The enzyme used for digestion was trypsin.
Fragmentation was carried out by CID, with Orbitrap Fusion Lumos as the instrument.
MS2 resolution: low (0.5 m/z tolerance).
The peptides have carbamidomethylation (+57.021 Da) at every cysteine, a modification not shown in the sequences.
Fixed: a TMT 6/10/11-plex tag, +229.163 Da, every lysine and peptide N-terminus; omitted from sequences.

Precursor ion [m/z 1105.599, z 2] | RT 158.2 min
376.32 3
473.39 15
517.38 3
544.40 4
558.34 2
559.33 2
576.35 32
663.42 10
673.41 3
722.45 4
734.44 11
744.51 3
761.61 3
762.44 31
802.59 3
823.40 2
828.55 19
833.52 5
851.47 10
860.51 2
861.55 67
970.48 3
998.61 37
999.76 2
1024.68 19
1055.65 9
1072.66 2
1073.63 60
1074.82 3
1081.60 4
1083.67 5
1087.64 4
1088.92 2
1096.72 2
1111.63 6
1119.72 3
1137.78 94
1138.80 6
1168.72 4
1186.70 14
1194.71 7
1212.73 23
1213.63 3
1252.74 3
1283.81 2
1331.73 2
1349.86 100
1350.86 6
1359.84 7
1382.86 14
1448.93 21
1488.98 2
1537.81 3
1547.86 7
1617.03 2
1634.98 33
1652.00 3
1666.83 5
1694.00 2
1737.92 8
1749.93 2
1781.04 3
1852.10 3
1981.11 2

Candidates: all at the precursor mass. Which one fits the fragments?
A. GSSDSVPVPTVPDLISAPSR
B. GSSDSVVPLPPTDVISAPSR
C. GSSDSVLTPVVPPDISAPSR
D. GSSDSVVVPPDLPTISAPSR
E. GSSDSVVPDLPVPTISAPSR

It is E, GSSDSVVPDLPVPTISAPSR. The matched b and y ions number 13 for A, 15 for B, 13 for C, 15 for D and 21 for E.

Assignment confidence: 99%
Ions assigned: y5 517.38; b4-H2O 558.34; b4-NH3 559.33; b4 576.35; b5 663.42; a6 734.44; b6-H2O 744.51; b6 762.44; y8 828.55; a7 833.52; b7 861.55; y10 1024.68; b9-H2O 1055.65; b9 1073.63; b9 iso1 1074.82; y11-H2O 1119.72; y11 1137.78; y11 iso1 1138.80; b10-H2O 1168.72; b10 1186.70; y12 1252.74; b11 1283.81; y13-H2O 1331.73; y13 1349.86; y13 iso1 1350.86; b12 1382.86; y14 1448.93; y15 1547.86; y16-H2O 1617.03; y16 1634.98; b15 1694.00; y17 1749.93; b16 1781.04; b17 1852.10